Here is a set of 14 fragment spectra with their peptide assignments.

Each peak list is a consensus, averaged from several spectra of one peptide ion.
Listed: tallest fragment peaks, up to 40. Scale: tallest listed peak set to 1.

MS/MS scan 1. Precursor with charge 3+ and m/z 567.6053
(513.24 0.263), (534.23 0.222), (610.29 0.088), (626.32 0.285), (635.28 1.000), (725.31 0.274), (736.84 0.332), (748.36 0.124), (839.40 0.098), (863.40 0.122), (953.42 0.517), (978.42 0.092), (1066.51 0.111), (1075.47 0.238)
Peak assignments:
  513.24 b4+
  534.23 y4+
  626.32 b5+
  635.28 y5+
  736.84 y12++
  748.36 y6+
  863.40 y7+
  953.42 b8+
  978.42 y8+
  1066.51 b9+
  1075.47 y9+
Best match: DIFHLPDDLTEEEK (near certain, 99%)
Modified residues: none

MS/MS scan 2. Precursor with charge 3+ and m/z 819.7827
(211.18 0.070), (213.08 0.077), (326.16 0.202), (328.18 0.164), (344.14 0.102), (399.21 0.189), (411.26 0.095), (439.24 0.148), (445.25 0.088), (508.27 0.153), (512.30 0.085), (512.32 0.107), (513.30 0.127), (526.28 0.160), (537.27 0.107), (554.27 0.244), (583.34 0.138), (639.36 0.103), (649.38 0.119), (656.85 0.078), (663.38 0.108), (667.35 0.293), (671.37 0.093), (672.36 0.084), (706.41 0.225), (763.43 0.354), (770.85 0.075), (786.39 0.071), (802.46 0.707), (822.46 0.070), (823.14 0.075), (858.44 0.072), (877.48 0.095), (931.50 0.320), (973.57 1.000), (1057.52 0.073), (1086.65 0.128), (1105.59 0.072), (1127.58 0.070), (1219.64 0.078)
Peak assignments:
  328.18 b3+
  344.14 EVD internal
  399.21 b4+
  512.30 b5+
  583.34 b6+
  802.46 y8+
  931.50 y9+
Best match: DVLALASLEVDLSSIEPGTTVTVK (very likely, 90%)
Modified residues: none

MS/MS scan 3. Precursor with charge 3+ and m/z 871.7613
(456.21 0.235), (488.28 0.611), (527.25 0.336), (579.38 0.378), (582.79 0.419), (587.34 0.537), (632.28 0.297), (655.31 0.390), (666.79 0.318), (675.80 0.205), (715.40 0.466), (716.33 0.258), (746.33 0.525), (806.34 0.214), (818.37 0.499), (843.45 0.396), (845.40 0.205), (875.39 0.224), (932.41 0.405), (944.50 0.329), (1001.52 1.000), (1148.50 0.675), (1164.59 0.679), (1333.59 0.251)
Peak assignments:
  456.21 b6+
  488.28 y6+
  527.25 b7+
  582.79 y12++
  587.34 y7+
  655.31 b8+
  715.40 y8+
  818.37 b9+
  843.45 y9+
  875.39 b10+
  932.41 b11+
  944.50 y10+
  1001.52 y11+
  1164.59 y12+
Best match: AGQGAAAQYGGPYASVYGTQQVGGLGGK (very likely, 90%)
Modified residues: none

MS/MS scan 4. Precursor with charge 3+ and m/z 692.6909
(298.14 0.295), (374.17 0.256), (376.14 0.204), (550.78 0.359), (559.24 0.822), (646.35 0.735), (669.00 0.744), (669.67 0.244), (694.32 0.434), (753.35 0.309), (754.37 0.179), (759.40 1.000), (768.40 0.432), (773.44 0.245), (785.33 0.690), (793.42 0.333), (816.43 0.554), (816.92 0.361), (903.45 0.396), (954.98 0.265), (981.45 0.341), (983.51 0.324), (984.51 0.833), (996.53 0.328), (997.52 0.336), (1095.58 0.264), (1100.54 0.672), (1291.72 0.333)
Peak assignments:
  298.14 b3+
  374.17 PEF internal
  559.24 b5+
  646.35 y11++
  669.00 y17+++
  759.40 y13++
  768.40 y6+
  785.33 b7+
  816.43 y14++
  816.92 y14++ M+1
  981.45 b9+
  1095.58 y9+
Best match: APEFNPEPVVDIQMHKPK (very likely, 90%)
Modified residues: none

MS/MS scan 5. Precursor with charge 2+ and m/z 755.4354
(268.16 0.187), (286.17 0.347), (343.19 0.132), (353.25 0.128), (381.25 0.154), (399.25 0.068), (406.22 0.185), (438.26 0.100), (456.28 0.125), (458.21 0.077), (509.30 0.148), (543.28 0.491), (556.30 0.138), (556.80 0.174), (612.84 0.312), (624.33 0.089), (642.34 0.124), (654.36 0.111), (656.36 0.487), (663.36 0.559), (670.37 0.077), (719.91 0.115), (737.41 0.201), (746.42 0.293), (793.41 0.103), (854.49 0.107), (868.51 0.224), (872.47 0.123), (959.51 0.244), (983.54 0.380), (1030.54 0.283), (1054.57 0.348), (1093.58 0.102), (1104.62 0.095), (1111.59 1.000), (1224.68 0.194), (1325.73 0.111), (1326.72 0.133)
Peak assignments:
  268.16 b3-H2O+
  286.17 b3+
  343.19 TLGA internal
  381.25 b4-H2O+
  399.25 b4+
  406.22 y4+
  438.26 b5-H2O+
  456.28 b5+
  509.30 b6-H2O+
  543.28 y5+
  556.30 y11++
  556.80 y11++ M+1
  612.84 y12++
  624.33 b7-H2O+
  642.34 b7+
  654.36 y13-H2O++
  656.36 y6+
  663.36 y13++
  719.91 y14++
  737.41 b8-H2O+
  746.42 parent-H2O++
  854.49 b9+
  868.51 y8+
  983.54 y9+
  1054.57 y10+
  1093.58 y11-H2O+
  1104.62 b11+
  1111.59 y11+
  1224.68 y12+
  1325.73 y13+
  1326.72 y13+ M+1
Best match: ALTLGADLVIHSATK (near certain, 99%)
Modified residues: none

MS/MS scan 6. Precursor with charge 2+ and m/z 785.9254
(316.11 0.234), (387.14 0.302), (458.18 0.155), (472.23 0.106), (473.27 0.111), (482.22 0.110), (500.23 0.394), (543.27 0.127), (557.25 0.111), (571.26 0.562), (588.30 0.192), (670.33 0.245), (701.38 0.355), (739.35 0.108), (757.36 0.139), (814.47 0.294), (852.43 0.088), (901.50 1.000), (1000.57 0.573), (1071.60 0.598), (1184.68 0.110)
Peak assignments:
  316.11 b3+
  387.14 b4+
  472.23 a5+
  473.27 y4+
  482.22 b5-H2O+
  500.23 b5+
  543.27 a6+
  571.26 b6+
  588.30 y5+
  670.33 b7+
  701.38 y6+
  739.35 b8-H2O+
  757.36 b8+
  814.47 y7+
  852.43 b9-H2O+
  901.50 y8+
  1000.57 y9+
  1071.60 y10+
  1184.68 y11+
Best match: DAEALAVSILDNLAR (near certain, 99%)
Modified residues: none

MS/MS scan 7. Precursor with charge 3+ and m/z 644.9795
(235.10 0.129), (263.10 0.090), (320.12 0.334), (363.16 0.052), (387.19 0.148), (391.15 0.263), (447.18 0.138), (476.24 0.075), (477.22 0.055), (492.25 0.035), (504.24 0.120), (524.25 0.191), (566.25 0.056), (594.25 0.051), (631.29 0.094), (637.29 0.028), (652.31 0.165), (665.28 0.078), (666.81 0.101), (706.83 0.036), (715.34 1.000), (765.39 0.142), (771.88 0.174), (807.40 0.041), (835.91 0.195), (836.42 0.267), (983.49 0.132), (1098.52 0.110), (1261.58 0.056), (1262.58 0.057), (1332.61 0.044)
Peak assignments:
  235.10 a2+
  263.10 b2+
  320.12 b3+
  363.16 a4+
  387.19 y3+
  391.15 b4+
  447.18 PAYD internal
  476.24 a5+
  492.25 y8++
  504.24 b5+
  524.25 y4+
  594.25 PAYDF internal
  631.29 y10++
  652.31 y5+
  665.28 PAYDFA internal
  666.81 y11++
  706.83 y12-NH3++
  715.34 y12++
  765.39 y6+
  771.88 y13++
  807.40 y14++
  835.91 y15++
  836.42 y7+
  983.49 y8+
  1098.52 y9+
  1261.58 y10+
  1262.58 y10+ M+1
  1332.61 y11+
Best match: DFGALPAYDFALQHPDR (near certain, 99%)
Modified residues: none

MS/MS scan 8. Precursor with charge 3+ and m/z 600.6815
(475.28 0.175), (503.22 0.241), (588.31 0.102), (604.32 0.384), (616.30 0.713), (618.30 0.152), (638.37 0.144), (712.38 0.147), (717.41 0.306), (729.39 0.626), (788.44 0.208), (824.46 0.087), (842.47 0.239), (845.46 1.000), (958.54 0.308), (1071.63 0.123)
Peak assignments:
  475.28 y4+
  503.22 b4+
  588.31 a5+
  604.32 y5+
  616.30 b5+
  717.41 y6+
  729.39 b6+
  788.44 y7+
  824.46 b7-H2O+
  842.47 b7+
  845.46 y8+
  958.54 y9+
  1071.63 y10+
Best match: C(+57.02)ITQLLLLGAIESIQK (near certain, 99%)
Modified residues: carbamidomethylation on C1

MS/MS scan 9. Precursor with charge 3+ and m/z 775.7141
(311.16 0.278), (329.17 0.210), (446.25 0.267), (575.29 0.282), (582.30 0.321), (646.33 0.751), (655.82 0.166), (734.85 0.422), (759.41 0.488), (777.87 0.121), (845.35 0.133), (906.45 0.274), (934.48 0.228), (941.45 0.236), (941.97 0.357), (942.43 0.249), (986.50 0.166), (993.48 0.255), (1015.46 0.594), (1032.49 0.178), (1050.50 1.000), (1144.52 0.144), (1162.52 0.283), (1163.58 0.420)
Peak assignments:
  311.16 b4-H2O+
  329.17 b4+
  446.25 y4+
  575.29 y5+
  582.30 y11++
  646.33 y6+
  655.82 y12++
  759.41 y7+
  777.87 y14++
  906.45 y8+
  942.43 y18++
  986.50 y10-CH4SO+
  993.48 y9+
  1015.46 b11+
  1032.49 y10-H2O+
  1050.50 y10+
  1144.52 b12-H2O+
  1162.52 b12+
  1163.58 y11+
Best match: AVASISAGNDEFIGSM(+15.99)IAEAIDK (near certain, 99%)
Modified residues: oxidation on M16

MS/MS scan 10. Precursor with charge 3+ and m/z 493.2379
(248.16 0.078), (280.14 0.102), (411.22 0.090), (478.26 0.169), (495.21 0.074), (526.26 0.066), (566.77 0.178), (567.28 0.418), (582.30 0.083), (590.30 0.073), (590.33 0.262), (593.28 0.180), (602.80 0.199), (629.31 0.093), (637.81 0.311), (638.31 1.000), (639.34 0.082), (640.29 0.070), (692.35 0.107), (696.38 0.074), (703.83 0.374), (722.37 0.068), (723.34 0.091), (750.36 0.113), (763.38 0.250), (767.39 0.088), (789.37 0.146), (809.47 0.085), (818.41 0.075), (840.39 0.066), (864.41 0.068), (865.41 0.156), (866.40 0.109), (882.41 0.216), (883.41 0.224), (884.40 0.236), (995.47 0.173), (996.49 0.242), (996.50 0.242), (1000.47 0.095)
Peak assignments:
  248.16 y2+
  280.14 AAH internal
  411.22 y3+
  526.26 y4+
  567.28 y9++
  602.80 y10++
  629.31 y11-H2O++
  638.31 y11++
  639.34 y5+
  703.83 y12++
  750.36 y6-H2O+
  865.41 y7-H2O+
  866.40 y7-NH3+
  883.41 y7+
  884.40 y7+ M+1
  996.49 y8+
Best match: AMAAHLDELN(+0.98)YTK (near certain, 99%)
Modified residues: deamidation on N10

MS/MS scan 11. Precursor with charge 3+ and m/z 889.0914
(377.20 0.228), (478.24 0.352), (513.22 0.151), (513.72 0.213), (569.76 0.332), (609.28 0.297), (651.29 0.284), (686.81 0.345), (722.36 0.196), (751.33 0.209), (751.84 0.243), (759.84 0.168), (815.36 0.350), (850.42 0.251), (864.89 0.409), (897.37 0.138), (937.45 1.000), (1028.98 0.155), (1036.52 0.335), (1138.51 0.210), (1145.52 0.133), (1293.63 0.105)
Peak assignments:
  377.20 y3+
  478.24 y4+
  513.22 b9++
  569.76 b10++
  609.28 y5+
  651.29 b11++
  686.81 b12++
  722.36 y6+
  751.33 b13++
  751.84 b13++ M+1
  815.36 b14++
  850.42 y7+
  864.89 b15++
  897.37 b8+
  937.45 y8+
  1028.98 b18++
  1036.52 y9+
  1138.51 b10+
  1293.63 y11+
Best match: AAQEHTQMQLYAEQVSQLMTTEK (near certain, 99%)
Modified residues: none

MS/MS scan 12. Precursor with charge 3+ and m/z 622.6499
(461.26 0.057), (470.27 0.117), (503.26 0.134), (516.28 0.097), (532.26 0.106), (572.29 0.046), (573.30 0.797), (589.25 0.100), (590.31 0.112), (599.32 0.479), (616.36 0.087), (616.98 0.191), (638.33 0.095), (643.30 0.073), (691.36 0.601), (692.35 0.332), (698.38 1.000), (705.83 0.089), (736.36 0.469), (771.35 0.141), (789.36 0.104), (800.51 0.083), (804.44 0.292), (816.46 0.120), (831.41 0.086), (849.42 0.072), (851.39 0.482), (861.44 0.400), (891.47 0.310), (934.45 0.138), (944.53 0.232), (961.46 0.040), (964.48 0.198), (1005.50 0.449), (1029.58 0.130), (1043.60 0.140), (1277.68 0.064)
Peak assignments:
  516.28 y5+
  573.30 y6+
  589.25 b7+
  736.36 y7+
  771.35 b9-H2O+
  789.36 b9+
  851.39 y8+
  964.48 y9+
  1277.68 y12+
Best match: ASSGANTVTLLDYGAGNVR (very likely, 90%)
Modified residues: none

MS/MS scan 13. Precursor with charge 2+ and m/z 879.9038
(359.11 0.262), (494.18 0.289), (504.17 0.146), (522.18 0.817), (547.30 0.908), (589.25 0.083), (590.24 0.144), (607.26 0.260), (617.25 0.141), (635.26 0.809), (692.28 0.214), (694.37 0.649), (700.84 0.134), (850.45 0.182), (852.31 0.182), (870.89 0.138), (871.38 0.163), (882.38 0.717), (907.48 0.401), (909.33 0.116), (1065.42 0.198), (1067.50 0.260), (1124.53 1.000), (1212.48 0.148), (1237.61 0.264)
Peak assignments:
  359.11 b4+
  494.18 a5+
  504.17 b5-H2O+
  522.18 b5+
  547.30 y5+
  607.26 a6+
  617.25 b6-H2O+
  635.26 b6+
  692.28 b7+
  694.37 y6+
  700.84 y13++
  850.45 y8+
  852.31 b8+
  870.89 parent-H2O++
  871.38 parent-NH3++
  907.48 y9+
  909.33 b9+
  1065.42 b11+
  1067.50 y10+
  1124.53 y11+
  1212.48 b12+
  1237.61 y12+
Best match: DGADYIGC(+57.02)GGVFPTTTK (near certain, 99%)
Modified residues: carbamidomethylation on C8

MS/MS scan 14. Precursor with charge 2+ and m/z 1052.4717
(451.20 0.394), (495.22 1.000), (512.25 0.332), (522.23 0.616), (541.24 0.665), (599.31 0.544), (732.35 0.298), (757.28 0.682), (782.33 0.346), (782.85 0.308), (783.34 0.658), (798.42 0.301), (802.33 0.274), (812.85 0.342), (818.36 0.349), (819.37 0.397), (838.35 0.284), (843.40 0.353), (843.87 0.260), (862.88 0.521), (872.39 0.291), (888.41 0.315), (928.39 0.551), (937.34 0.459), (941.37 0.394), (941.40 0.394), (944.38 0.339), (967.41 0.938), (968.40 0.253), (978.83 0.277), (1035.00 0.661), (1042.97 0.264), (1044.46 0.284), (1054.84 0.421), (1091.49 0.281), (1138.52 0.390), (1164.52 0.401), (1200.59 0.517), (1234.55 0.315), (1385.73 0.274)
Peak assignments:
  451.20 b4-H2O+
  495.22 y5+
  522.23 b5-H2O+
  757.28 y7+
  782.85 y16++
  818.36 y17++
  941.40 y9+
  967.41 b10+
  968.40 b10+ M+1
  1234.55 b13+
Best match: AYFSAPSGDAPVALDM(+15.99)GSM(+15.99)GK (very likely, 90%)
Modified residues: oxidation on M16 and oxidation on M19

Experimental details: Sample species: Zea mays. Peptides were fragmented with CID.